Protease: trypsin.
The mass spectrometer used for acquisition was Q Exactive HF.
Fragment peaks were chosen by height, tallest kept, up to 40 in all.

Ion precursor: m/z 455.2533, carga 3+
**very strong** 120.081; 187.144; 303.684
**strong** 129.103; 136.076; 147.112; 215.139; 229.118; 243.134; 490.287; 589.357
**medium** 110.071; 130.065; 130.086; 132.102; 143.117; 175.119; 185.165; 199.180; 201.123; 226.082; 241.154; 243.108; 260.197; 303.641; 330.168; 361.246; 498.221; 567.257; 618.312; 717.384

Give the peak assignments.
147.11 (y1), 260.20 (y2), 361.25 (y3), 490.29 (y4), 589.36 (y5), 215.14 (b2), 129.10 (y1-H2O), 130.09 (y1-NH3), 187.14 (a2), 201.12 (int VE-CO), 229.12 (int VE), 243.13 (int IE), 330.17 (int VET), 120.08 (Imm-F)

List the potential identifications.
{"TLIENGFVETIK": "almost certain"}

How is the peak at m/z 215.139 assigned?
The ion observed at m/z 215.139 is b2. It represents the first 2 residues (TL), charge 1+.

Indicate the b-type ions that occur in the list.
b2.